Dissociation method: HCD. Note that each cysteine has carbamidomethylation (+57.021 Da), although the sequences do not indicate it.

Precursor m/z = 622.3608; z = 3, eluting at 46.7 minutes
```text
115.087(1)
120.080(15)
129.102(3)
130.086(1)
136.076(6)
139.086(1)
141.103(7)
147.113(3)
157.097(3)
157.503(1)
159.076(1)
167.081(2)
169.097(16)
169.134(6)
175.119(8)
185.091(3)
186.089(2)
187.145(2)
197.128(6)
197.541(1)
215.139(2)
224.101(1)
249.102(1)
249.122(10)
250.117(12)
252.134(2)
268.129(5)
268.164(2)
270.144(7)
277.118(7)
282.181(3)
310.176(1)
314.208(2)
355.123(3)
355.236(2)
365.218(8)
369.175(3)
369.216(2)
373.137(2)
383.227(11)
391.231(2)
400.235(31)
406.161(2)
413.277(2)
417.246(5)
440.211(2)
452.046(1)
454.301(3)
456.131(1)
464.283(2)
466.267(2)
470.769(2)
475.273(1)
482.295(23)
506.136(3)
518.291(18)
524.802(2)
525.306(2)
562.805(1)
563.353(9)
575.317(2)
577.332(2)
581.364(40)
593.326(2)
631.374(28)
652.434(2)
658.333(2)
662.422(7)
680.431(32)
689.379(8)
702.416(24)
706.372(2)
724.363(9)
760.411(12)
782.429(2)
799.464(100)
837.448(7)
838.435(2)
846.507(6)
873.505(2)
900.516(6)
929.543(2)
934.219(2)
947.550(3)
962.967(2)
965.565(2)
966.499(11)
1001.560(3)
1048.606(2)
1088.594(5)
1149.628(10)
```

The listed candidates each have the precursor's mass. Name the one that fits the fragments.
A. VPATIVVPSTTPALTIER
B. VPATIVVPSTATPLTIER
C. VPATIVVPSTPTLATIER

(A)
Matched b and y ion counts: 18 for A, 16 for B and 16 for C.

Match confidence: 99%
Peaks accounted for: int PA-CO 141.10; int PS-CO 157.10; int PS-H2O 167.08; int PA 169.10; a2 169.13; y1 175.12; int PS 185.09; int TI-CO 187.15; b2 197.13; int TI 215.14; int PAT-H2O 252.13; b3 268.16; int PAT 270.14; int PAL 282.18; int TIV 314.21; b4 369.22; int PATI 383.23; y7-H2O 2+ 391.23; y7 2+ 400.24; int TIVV 413.28; y3 417.25; a5 454.30; b5-H2O 464.28; b5 482.30; y4 518.29; b6-H2O 563.35; b6 581.36; y11 2+ 593.33; y5 631.37; a7 652.43; b7-H2O 662.42; b7 680.43; y6 702.42; y7-NH3 782.43; y7 799.46; b9-H2O 846.51; y8 900.52; b10-H2O 947.55; b10 965.57; y9 1001.56; b11-H2O 1048.61; y10 1088.59